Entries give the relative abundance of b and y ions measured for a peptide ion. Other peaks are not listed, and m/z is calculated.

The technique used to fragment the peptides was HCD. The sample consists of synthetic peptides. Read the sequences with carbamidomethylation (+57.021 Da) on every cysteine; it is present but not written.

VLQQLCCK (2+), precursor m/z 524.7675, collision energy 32
"949.459","0.347" "y7"
"836.375","0.979" "y6"
"708.317","0.695" "y5"
"582.361","0.021" "b5"
"580.258","0.790" "y4"
"475.233","0.105" "y7 2+"
"469.277","0.053" "b4"
"467.174","1.000" "y3"
"418.691","0.095" "y6 2+"
"341.218","0.126" "b3"
"307.143","0.568" "y2"
"290.633","0.032" "y4 2+"
"213.160","0.474" "b2"
"147.113","0.105" "y1"

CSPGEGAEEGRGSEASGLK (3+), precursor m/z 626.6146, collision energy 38
"1533.714","0.030" "y16"
"1347.650","0.090" "y14"
"1274.507","0.070" "b13"
"1219.591","0.090" "y12"
"1130.453","0.020" "b11"
"1090.549","0.080" "y11"
"961.506","0.110" "y10"
"859.403","0.060" "y18 2+"
"815.887","0.850" "y17 2+"
"767.361","1.000" "y16 2+"
"748.384","0.090" "y8"
"738.850","0.250" "y15 2+"
"691.362","0.020" "y7"
"674.329","0.490" "y14 2+"
"645.818","0.070" "y13 2+"
"610.299","0.070" "y12 2+"
"545.778","0.100" "y11 2+"
"481.257","0.140" "y10 2+"
"475.287","0.160" "y5"
"404.250","0.170" "y4"
"317.218","0.140" "y3"
"260.197","0.130" "y2"
"248.070","0.320" "b2"
"147.113","0.510" "y1"

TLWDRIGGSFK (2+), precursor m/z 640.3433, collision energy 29
"1133.574","0.375" "b10"
"1065.548","1.000" "y9"
"986.505","0.375" "b9"
"879.468","0.250" "y8"
"764.441","0.250" "y7"
"608.340","0.375" "y6"
"589.819","0.250" "y10 2+"
"533.277","0.875" "y9 2+"
"294.181","0.250" "y2"
"215.139","0.250" "b2"
"147.113","0.500" "y1"

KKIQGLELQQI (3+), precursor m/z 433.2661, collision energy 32
"1038.631","0.030" "b9"
"910.572","0.120" "b8"
"797.488","0.330" "b7"
"668.445","0.120" "b6"
"555.361","0.040" "b5"
"519.819","0.130" "b9 2+"
"498.340","0.110" "b4"
"455.790","0.280" "b8 2+"
"399.248","0.350" "b7 2+"
"370.281","0.060" "b3"
"334.726","0.070" "b6 2+"
"260.160","0.090" "y2"
"257.197","0.080" "b2"
"132.102","0.850" "y1"
"129.102","1.000" "b2 2+"

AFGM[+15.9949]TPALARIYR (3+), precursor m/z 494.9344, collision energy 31
"706.379","0.080" "y12 2+"
"632.845","1.000" "y11 2+"
"604.334","0.100" "y10 2+"
"530.817","0.140" "y9 2+"
"480.293","0.130" "y8 2+"
"276.134","0.030" "b3"
"219.113","0.080" "b2"

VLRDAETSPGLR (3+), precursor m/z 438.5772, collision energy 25
"872.447","0.130" "b8"
"785.415","0.140" "b7"
"684.367","0.260" "b6"
"630.357","0.150" "y6"
"607.828","0.070" "y11 2+"
"555.325","0.070" "b5"
"551.286","0.060" "y10 2+"
"529.309","0.210" "y5"
"484.288","0.020" "b4"
"442.277","1.000" "y4"
"436.727","0.020" "b8 2+"
"393.211","0.060" "b7 2+"
"369.261","0.010" "b3"
"345.224","0.130" "y3"
"342.687","0.050" "b6 2+"
"278.166","0.010" "b5 2+"
"265.158","0.080" "y5 2+"
"221.642","0.440" "y4 2+"
"213.160","0.020" "b2"
"175.119","0.020" "y1"

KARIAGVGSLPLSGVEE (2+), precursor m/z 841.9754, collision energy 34
"1307.779","0.120" "b14"
"1250.758","0.060" "b13"
"1163.726","0.229" "b12"
"1050.642","0.048" "b11"
"953.589","1.000" "b10"
"843.446","0.024" "y8"
"840.505","0.229" "b9"
"768.449","0.072" "b16 2+"
"753.473","0.084" "b8"
"730.362","0.385" "y7"
"703.928","0.120" "b15 2+"
"696.452","0.169" "b7"
"654.393","0.217" "b14 2+"
"633.309","0.012" "y6"
"625.883","0.084" "b13 2+"
"597.383","0.060" "b6"
"582.367","0.133" "b12 2+"
"540.362","0.108" "b5"
"525.825","0.301" "b11 2+"
"520.225","0.120" "y5"
"477.298","0.301" "b10 2+"
"433.193","0.024" "y4"
"420.756","0.133" "b9 2+"
"376.171","0.060" "y3"
"356.240","0.084" "b3"
"277.103","0.337" "y2"
"148.060","0.108" "y1"

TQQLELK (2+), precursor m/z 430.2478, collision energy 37
"758.441","0.020" "y6"
"630.382","0.080" "y5"
"502.324","0.190" "y4"
"471.256","0.020" "b4"
"389.239","0.230" "y3"
"358.172","0.080" "b3"
"260.197","1.000" "y2"
"230.114","0.370" "b2"
"147.113","0.820" "y1"

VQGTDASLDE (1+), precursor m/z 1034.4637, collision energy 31
"935.395","0.130" "y9"
"887.411","0.180" "b9"
"807.337","0.110" "y8"
"772.384","0.120" "b8"
"659.299","0.260" "b7"
"572.267","0.280" "b6"
"534.241","0.090" "y5"
"501.230","0.420" "b5"
"463.203","0.180" "y4"
"386.203","0.250" "b4"
"376.171","0.130" "y3"
"285.156","0.350" "b3"
"263.087","0.430" "y2"
"228.134","1.000" "b2"

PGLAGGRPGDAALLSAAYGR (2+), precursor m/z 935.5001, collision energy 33
"1261.654","0.510" "y13"
"1246.690","0.030" "b14"
"1133.606","0.030" "b13"
"992.552","1.000" "y10"
"949.485","0.030" "b11"
"921.515","0.040" "y9"
"878.448","0.990" "b10"
"801.921","0.030" "y17 2+"
"738.402","0.050" "b17 2+"
"737.394","0.040" "y7"
"667.365","0.040" "b15 2+"
"624.310","0.100" "y6"
"623.849","0.050" "b14 2+"
"609.347","0.280" "b7"
"567.307","0.120" "b13 2+"
"510.765","0.050" "b12 2+"
"339.203","0.110" "b4"
"268.166","0.140" "b3"
"232.140","0.030" "y2"
"175.119","0.160" "y1"
"155.081","0.050" "b2"

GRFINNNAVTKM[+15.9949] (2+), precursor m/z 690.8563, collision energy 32
"1215.659","0.130" "b11"
"1167.583","0.020" "y10"
"1087.564","0.540" "b10"
"986.517","1.000" "b9"
"907.430","0.020" "y8"
"887.448","0.480" "b8"
"816.411","0.160" "b7"
"702.368","0.090" "b6"
"608.333","0.020" "b11 2+"
"588.325","0.060" "b5"
"544.286","0.080" "b10 2+"
"494.264","0.050" "y4"
"493.762","0.030" "b9 2+"
"474.282","0.060" "b4"
"444.228","0.160" "b8 2+"
"408.709","0.130" "b7 2+"
"395.196","0.330" "y3"
"361.198","0.020" "b3"
"294.148","0.280" "y2"
"214.130","0.030" "b2"
"166.053","0.200" "y1"